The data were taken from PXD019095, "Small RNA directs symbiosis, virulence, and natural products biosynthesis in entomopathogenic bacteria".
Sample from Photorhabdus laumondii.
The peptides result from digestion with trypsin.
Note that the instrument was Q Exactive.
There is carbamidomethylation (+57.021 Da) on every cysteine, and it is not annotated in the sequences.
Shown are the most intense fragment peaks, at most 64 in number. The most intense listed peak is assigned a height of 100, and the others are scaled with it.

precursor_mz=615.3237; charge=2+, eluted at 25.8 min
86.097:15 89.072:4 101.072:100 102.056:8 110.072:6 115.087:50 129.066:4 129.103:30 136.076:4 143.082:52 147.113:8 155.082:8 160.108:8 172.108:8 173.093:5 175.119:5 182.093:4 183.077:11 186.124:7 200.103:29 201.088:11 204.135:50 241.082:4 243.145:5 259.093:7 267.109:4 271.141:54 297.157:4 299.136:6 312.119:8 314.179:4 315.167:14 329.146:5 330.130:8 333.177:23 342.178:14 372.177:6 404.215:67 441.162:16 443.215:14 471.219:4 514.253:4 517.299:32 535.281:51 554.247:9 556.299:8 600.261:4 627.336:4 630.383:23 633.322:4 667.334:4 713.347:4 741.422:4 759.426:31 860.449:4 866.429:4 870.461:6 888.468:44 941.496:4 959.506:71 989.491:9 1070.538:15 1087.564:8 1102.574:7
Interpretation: AAQAEELIAEGK
Match confidence: firm, 99%
Competing matches: none
Formula: C52H88N14O20 | Theoretical neutral mass: 1228.6299 Da | Precursor error: +2.4 ppm | Share of listed intensity explained: 88% | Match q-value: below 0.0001 | Taxon: Photorhabdus laumondii | Residues the ladder does not order: none
Annotation:
86.097 15 Imm-L/I
89.072 4 ?
101.072 100 Imm-Q
102.056 8 Imm-E
110.072 6 ?
115.087 50 a2
129.066 4 ?
129.103 30 y1-H2O
136.076 4 ?
143.082 52 b2
147.113 8 y1
155.082 8 ?
160.108 8 ?
172.108 8 int(AQ-CO)
173.093 5 int(AE-CO)
175.119 5 ?
182.093 4 ?
183.077 11 int(AE-H2O)
186.124 7 y2-H2O
200.103 29 int(AQ)
201.088 11 int(AE)
204.135 50 y2
241.082 4 int(EE-H2O)
243.145 5 a3
259.093 7 int(EE)
267.109 4 ?
271.141 54 b3
297.157 4 ?
299.136 6 ?
312.119 8 int(AEE-H2O)
314.179 4 a4
315.167 14 y3-H2O
329.146 5 int(QAE)
330.130 8 int(AEE)
333.177 23 y3
342.178 14 b4
372.177 6 int(EEL)
404.215 67 y4
441.162 16 ?
443.215 14 int(AEEL)
471.219 4 b5
514.253 4 ?
517.299 32 y5
535.281 51 y10-H2O 2+
554.247 9 ?
556.299 8 ?
600.261 4 b6
627.336 4 ?
630.383 23 y6
633.322 4 ?
667.334 4 ?
713.347 4 b7
741.422 4 y7-H2O
759.426 31 y7
860.449 4 ?
866.429 4 ?
870.461 6 y8-H2O
888.468 44 y8
941.496 4 y9-H2O
959.506 71 y9
989.491 9 ?
1070.538 15 y10-NH3
1087.564 8 y10
1102.574 7 ?